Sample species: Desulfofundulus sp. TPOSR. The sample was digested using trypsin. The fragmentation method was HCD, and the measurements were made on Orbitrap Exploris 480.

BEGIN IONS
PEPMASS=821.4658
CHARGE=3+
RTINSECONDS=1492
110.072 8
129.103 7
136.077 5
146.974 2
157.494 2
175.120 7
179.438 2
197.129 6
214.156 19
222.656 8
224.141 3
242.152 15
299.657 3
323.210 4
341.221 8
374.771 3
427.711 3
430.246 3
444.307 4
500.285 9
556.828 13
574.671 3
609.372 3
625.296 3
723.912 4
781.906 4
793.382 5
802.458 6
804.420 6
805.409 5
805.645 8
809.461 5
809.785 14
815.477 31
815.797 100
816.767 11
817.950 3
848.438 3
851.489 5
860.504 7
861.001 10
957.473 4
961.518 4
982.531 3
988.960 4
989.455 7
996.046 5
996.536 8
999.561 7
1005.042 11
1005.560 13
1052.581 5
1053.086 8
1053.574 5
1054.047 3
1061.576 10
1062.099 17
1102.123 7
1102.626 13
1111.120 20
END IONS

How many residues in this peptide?
The peptide is 21 residues long.

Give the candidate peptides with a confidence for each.
QIVISSDRPPKEIPTLEDRLR
Estimated probability: 99%

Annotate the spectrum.
815.80 is precursor-NH3(3+), 1111.12 is y19(2+), 214.16 is a2, 242.15 is b2, 1102.63 is y19-NH3(2+), 556.83 is y9(2+), 1005.04 is y17(2+), 861.00 is y14(2+) iso1, 1061.58 is y18(2+), 500.29 is y8(2+), 996.54 is b9, 1053.09 is y18-NH3(2+), 341.22 is b3, 222.66 is y3(2+), 1102.12 is y19-H2O(2+), 860.50 is y14(2+), 175.12 is y1, 999.56 is y8, 996.05 is y17-H2O(2+), 851.49 is y14-H2O(2+), 1052.58 is y18-H2O(2+), 444.31 is y3, 961.52 is y16(2+), 323.21 is b3-H2O, 723.91 is b13-NH3(2+), 224.14 is b2-H2O, 982.53 is y8-NH3

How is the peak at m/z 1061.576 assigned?
The peak at m/z 1061.576 comes from y18(2+), that is, the last 18 residues (ISSDRPPKEIPTLEDRLR), charge 2+.

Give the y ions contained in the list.
y1, y3, y8, y9, y14, y16, y17, y18 and y19.

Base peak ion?
Peak at m/z 815.797, assigned precursor-NH3(3+): the whole peptide after loss of ammonia.

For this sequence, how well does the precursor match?
By calculation the m/z is 821.4624, which means an error of +4.2 ppm.